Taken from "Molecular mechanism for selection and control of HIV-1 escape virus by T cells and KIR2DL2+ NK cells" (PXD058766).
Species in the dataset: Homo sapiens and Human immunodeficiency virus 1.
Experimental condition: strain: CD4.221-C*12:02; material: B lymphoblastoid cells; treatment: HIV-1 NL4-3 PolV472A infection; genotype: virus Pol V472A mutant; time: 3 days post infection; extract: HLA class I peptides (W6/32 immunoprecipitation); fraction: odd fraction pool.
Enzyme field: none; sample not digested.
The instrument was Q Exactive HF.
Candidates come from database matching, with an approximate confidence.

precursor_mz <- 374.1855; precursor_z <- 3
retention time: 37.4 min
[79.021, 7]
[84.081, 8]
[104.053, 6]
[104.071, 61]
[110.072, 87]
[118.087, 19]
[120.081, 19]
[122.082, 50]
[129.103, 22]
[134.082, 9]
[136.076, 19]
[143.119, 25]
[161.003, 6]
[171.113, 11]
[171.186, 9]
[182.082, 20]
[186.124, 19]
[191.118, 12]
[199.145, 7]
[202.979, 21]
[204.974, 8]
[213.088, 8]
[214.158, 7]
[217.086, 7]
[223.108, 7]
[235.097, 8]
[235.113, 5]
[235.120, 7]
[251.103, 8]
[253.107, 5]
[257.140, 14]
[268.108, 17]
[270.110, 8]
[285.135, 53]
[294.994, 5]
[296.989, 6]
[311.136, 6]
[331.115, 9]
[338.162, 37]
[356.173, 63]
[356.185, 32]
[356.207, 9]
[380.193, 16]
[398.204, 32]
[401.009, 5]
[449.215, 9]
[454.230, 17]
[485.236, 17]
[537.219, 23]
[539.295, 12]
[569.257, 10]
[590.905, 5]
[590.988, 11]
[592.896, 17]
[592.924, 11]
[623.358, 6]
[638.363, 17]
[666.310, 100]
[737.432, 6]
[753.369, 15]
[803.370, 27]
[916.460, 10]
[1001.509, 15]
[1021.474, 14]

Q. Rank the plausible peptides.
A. VAFHPDGKSY, probability 99%

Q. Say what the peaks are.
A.
666.310 → y6
110.072 → Imm-H
356.173 → internal-AFH
285.135 → y5 2+
398.204 → internal-PDGK
803.370 → y7
143.119 → a2
182.082 → y1
120.081 → Imm-F
136.076 → Imm-Y
485.236 → internal-PDGKS
454.230 → y4
1021.474 → y9
171.113 → b2
569.257 → y5
251.103 → y2-H2O
270.110 → internal-PDG
84.081 → Imm-K-NH3